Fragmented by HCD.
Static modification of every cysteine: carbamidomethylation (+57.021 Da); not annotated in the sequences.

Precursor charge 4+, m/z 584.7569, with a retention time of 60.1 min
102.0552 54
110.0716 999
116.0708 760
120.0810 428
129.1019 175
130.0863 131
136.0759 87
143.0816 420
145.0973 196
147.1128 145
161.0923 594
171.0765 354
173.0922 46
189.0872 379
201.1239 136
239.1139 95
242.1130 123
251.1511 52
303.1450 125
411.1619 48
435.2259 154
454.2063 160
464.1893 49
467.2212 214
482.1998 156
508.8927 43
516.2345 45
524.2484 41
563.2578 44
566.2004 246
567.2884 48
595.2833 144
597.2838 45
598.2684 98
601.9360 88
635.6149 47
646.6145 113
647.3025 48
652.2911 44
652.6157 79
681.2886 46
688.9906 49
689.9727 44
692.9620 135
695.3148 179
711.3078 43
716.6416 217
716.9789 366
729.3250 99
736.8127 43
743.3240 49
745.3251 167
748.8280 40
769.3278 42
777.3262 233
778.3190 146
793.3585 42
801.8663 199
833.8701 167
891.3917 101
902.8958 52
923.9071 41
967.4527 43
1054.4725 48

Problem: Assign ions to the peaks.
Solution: 303.1450 = y2 +HF, 467.2212 = y7²⁺, 598.2684 = y9²⁺ +FD, 777.3262 = y13²⁺, 833.8701 = y14²⁺ +L, 601.9360 = y15³⁺ +H, 635.6149 = y16³⁺ +T, 692.9620 = y18³⁺ +GD, 716.6416 = y19³⁺ +A, 189.0872 = b2 +ST, 745.3251 = y13-CH4SO²⁺, 801.8663 = y14-CH4SO²⁺, 171.0765 = b2-H2O, 242.1130 = b3-H2O, 161.0923 = a2, 145.0973 = internal TA-CO, 173.0922 = internal TA, 239.1139 = internal TH, 251.1511 = internal HL, 411.1619 = internal GDTH, 102.0552 = imm E, 110.0716 = imm H, 120.0810 = imm F, 716.9789 = y19³⁺ iso1

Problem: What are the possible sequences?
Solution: STAGDTHLGGEDFDNRM(ox)VNHF
P(correct): 99%

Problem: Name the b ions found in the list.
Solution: b2.

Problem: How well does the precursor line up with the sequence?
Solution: The deviation from the calculated m/z of 584.7554 is +2.6 ppm.